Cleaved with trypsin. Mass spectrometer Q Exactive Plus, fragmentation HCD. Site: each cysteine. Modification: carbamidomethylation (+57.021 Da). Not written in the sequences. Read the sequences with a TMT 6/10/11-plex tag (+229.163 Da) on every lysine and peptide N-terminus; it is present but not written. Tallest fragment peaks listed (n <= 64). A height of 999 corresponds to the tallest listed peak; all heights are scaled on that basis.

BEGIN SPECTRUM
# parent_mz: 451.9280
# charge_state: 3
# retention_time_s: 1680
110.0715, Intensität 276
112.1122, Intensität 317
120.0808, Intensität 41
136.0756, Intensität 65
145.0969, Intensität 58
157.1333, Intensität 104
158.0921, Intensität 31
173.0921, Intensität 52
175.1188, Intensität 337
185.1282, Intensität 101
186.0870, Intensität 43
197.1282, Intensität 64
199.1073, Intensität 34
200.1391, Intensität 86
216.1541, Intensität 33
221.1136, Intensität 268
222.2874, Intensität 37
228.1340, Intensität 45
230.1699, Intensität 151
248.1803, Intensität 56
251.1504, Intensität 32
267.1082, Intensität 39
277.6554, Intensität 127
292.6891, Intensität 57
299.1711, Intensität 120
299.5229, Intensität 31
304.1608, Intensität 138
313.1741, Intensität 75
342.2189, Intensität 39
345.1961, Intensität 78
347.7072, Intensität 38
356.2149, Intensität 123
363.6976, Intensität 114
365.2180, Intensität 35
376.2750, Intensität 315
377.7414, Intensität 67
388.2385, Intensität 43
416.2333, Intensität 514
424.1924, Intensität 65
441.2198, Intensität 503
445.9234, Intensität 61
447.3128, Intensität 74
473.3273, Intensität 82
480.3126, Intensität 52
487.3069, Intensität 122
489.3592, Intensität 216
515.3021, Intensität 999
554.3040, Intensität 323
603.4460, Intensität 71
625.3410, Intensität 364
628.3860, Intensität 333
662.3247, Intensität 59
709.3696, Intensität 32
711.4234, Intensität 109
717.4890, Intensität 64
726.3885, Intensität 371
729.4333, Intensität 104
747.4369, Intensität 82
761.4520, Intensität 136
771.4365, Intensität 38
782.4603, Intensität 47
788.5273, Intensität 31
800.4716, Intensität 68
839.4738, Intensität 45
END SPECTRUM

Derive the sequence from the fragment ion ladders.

Precursor m/z 451.9280 at 3+ works out to 1352.762 Da neutral mass.

The y-ion series, read from the C-terminus, with a start of 19.018 (water plus a proton):
y1 175.1188: +156.1010 = R
y2 304.1608: +129.0420 = E
y3 441.2198: +137.0590 = H
y4 554.3040: +113.0842 = L/I
y5 625.3410: +71.0370 = A
y6 726.3885: +101.0475 = T
y7 839.4738: +113.0853 = L/I
Gap between the last y ion and the whole peptide (MH+): 514.30 = tentatively E + R, or V + W, after taking off the terminal +229.16, order unknown

b ions read from the N-terminal end; the starting point is a proton (1.007):
b1 345.1961: +344.1888 = tentatively D, after taking off the terminal +229.16
b2 416.2333: +71.0372 = A
b3 515.3021: +99.0688 = V
b4 628.3860: +113.0839 = L/I
b5 729.4333: +101.0473 = T
b6 800.4716: +71.0383 = A

Combined: <gap 344.1888>AVLTALHER. These steps give only the mass of each gap. Any L could be I.

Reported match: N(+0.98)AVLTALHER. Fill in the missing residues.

344.1888: (+229.16)-N(+0.98), 344.190 by calculation
Calculated mass 1352.762 Da; observed 1352.762 Da.

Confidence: confident
Peak annotations: 515.3021 [b3], 416.2333 [b2], 441.2198 [y3], 726.3885 [y6], 625.3410 [y5], 175.1188 [y1], 628.3860 [b4], 554.3040 [y4], 110.0715 [immonium H], 221.1136 [y3++], 230.1699 [cleaved tag], 304.1608 [y2], 277.6554 [y4++], 487.3069 [a3], 363.6976 [y6++], 711.4234 [b5-H2O], 157.1333 [internal AL-CO], 729.4333 [b5], 185.1282 [internal AL], 345.1961 [b1], 313.1741 [y5++], 800.4716 [b6], 424.1924 [y3-NH3], 445.9234 [prec-H2O+++], 145.0969 [internal TA-CO], 173.0921 [internal TA], 782.4603 [b6-H2O], 839.4738 [y7], 388.2385 [a2], 267.1082 [internal HE], 251.1504 [internal LH], 158.0921 [y1-NH3]